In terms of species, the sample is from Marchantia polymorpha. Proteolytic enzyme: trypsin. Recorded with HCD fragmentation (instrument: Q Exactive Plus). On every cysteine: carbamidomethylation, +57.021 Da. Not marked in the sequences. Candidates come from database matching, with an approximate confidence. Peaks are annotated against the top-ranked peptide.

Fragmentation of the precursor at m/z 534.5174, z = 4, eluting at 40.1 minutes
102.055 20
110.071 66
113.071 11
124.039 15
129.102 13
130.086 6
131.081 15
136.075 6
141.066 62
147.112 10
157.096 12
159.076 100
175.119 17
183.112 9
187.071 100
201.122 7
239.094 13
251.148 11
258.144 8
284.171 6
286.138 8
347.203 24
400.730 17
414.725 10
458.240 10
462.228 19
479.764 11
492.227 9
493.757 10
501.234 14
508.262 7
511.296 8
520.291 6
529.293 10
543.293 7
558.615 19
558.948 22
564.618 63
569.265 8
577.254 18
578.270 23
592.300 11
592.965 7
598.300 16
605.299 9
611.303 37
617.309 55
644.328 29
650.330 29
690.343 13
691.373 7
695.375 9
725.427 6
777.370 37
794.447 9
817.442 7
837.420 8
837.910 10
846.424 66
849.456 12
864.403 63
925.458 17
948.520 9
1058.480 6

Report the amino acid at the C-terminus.
Residue: arginine (R).

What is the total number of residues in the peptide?
Residue count: 21.

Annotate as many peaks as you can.
175.12 y1 +R
347.20 y3 +AT
462.23 y4 +D
577.25 y5 +D
690.34 y6 +L
777.37 y7 +S
864.40 y8 +S
501.23 y9^2 +H
1058.48 y10 +G
578.27 y11^2 +P
846.42 y16^2
564.62 y16^3
598.30 y17^3 +T
925.46 y18^2 +G
617.31 y18^3
650.33 y19^3 +V
187.07 b2 +GE
286.14 b3 +V
837.42 b17^2
558.62 b17^3
492.23 y9-H2O^2
569.27 y11-H2O^2
837.91 y16-NH3^2
159.08 a2
258.14 a3
129.10 int(VG-CO)
157.10 int(VG)
183.11 int(SL-H2O)
201.12 int(SL)
102.06 imm E
110.07 imm H
558.95 b17^3 13C

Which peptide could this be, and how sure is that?
1) GEVGTPSRPVPGHSSLDDATR (confidence 0.99)

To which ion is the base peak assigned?
The ion observed at m/z 159.076 is a2. It represents the first 2 residues (GE), charge 1+, minus CO.